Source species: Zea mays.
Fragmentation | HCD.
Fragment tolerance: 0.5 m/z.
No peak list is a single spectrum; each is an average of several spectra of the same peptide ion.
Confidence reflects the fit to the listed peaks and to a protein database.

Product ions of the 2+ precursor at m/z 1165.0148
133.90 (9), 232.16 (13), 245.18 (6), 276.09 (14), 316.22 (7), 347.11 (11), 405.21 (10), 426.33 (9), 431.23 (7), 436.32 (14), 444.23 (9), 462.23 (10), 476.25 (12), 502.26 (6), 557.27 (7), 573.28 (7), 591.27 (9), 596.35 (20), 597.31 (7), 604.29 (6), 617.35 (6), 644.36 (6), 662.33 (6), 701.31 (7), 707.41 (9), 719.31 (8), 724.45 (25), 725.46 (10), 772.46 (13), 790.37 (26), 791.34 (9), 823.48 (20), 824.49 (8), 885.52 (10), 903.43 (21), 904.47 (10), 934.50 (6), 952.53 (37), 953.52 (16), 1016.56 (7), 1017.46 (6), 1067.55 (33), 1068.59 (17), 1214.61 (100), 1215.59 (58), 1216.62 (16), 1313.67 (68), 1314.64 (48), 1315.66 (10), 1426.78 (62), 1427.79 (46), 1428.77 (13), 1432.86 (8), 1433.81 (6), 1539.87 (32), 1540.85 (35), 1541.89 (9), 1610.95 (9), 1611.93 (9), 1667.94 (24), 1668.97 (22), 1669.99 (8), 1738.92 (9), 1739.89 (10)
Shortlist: {"DAC(+57.02)DEAGALLVFDEVQC(+57.02)GFGR": "99%"}
Modifications: carbamidomethylation on C3 and carbamidomethylation on C17; Theoretical neutral mass: 2328.0151 Da; Share of listed intensity explained: 84%; Bonds covered: 16 of 20; Order not shown by the fragments: D1-C3, G18-F19, G20-R21
Peak labels:
* 232.16 = y2
* 347.11 = b3
* 436.32 = y4
* 444.23 = b4-H2O
* 462.23 = b4
* 573.28 = b5-H2O
* 591.27 = b5
* 596.35 = y5
* 597.31 = y5 13C
* 644.36 = b6-H2O
* 662.33 = b6
* 701.31 = b7-H2O
* 707.41 = y6-NH3
* 719.31 = b7
* 724.45 = y6
* 725.46 = y6 13C
* 772.46 = b8-H2O
* 790.37 = b8
* 791.34 = b8 13C
* 823.48 = y7
* 824.49 = y7 13C
* 885.52 = b9-H2O
* 903.43 = b9
* 904.47 = b9 13C
* 952.53 = y8
* 953.52 = y8 13C
* 1016.56 = b10
* 1067.55 = y9
* 1068.59 = y9 13C
* 1214.61 = y10
* 1215.59 = y10 13C
* 1313.67 = y11
* 1314.64 = y11 13C
* 1426.78 = y12
* 1427.79 = y12 13C
* 1539.87 = y13
* 1540.85 = y13 13C
* 1610.95 = y14
* 1611.93 = y14 13C
* 1667.94 = y15
* 1668.97 = y15 13C
* 1738.92 = y16
* 1739.89 = y16 13C